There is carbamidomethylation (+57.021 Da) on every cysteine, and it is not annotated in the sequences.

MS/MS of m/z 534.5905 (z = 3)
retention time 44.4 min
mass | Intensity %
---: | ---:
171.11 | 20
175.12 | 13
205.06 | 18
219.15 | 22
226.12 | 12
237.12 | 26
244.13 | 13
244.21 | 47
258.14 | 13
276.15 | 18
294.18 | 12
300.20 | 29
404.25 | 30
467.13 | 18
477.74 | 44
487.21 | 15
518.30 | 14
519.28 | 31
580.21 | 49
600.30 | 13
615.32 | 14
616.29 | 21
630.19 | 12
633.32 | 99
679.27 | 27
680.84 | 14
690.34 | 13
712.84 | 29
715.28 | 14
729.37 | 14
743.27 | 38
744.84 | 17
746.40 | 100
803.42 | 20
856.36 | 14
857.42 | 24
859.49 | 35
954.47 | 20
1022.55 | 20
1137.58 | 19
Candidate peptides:
1) IGM(ox)M(ox)DYLLNDKEK 99%
Mods: oxidation on M3 and oxidation on M4 | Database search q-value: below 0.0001 | Measured neutral mass: 1600.750 Da | Residues the ladder does not order: E12-K13
Fragment ions: 171.11 is b2 | 205.06 is int. GM(ox) | 244.13 is int. DK | 258.14 is y2-H2O | 276.15 is y2 | 404.25 is y3 | 467.13 is int. GM(ox)M(ox)D | 487.21 is int. NDKE | 519.28 is y4 | 580.21 is b5 | 616.29 is y5-NH3 | 633.32 is y5 | 679.27 is b6-CH4SO | 712.84 is y12-CH4SO^2+ | 715.28 is a6 | 729.37 is y6-NH3 | 743.27 is b6 | 744.84 is y12^2+ | 746.40 is y6 | 856.36 is b7 | 859.49 is y7 | 1022.55 is y8 | 1137.58 is y9

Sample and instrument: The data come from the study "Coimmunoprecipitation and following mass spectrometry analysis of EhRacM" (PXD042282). Sample origin: Entamoeba histolytica HM-1:IMSS. Sample details: strain: HM-1:IMSS; material: trophozoites; genotype: empty vector (pEhEx-HA mock); treatment: DSP crosslinking; medium: BIS medium; extract: anti-HA co-immunoprecipitation eluate. Peptides were generated by digestion with trypsin. Which instrument? Orbitrap Fusion Lumos.